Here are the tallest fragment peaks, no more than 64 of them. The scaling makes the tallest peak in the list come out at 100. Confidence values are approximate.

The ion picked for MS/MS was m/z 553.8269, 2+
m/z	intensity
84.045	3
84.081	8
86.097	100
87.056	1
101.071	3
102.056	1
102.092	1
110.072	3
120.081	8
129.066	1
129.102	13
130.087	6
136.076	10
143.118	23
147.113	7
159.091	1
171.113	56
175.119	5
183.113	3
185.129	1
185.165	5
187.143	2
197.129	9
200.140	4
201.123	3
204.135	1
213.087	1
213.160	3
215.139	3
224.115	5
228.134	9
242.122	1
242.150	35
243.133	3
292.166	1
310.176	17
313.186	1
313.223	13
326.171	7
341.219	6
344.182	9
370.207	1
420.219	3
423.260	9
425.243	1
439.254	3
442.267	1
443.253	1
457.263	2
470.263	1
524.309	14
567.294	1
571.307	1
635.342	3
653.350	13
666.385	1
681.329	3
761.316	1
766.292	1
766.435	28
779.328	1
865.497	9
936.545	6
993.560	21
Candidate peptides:
1. IGAVIETLYK - near certain, 99%
Explained intensity: 88% | Backbone bonds with an ion: 9 of 9 | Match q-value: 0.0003 | Taxon: Verticillium dahliae | Residues the ladder does not order: none
Explained peaks: [(84.05, "imm(E-H2O)"), (84.08, "imm(K-NH3)"), (86.10, "imm(L/I)"), (101.07, "GA-CO internal"), (102.06, "imm(E)"), (129.07, "GA internal"), (129.10, "y1-H2O"), (130.09, "y1-NH3"), (136.08, "imm(Y)"), (143.12, "a2"), (147.11, "y1"), (171.11, "b2"), (185.17, "VI-CO internal"), (187.14, "TL-CO internal"), (197.13, "TL-H2O internal"), (213.16, "VI internal"), (215.14, "TL internal"), (228.13, "GAV internal"), (242.15, "b3"), (243.13, "IE internal"), (292.17, "y2-H2O"), (310.18, "y2"), (313.22, "a4"), (326.17, "IET-H2O internal"), (341.22, "b4"), (344.18, "IET internal"), (423.26, "y3"), (443.25, "VIET internal"), (457.26, "IETL internal"), (524.31, "y4"), (635.34, "y5-H2O"), (653.35, "y5"), (666.39, "b7-H2O"), (766.44, "y6"), (865.50, "y7"), (936.55, "y8"), (993.56, "y9")]

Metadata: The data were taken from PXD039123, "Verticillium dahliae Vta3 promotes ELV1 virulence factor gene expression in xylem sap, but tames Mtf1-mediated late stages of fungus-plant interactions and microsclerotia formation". The origin of the sample is Verticillium dahliae JR2. Recorded for this sample: strain: JR2; material: mycelium; medium: potato dextrose medium; time: 5 days growth; extract: GFP-Trap pull-down eluate. The digesting enzyme was trypsin. The peptides were measured on Q Exactive HF. Fragment peaks have been charge-reduced to 1+ wherever their charge could be determined.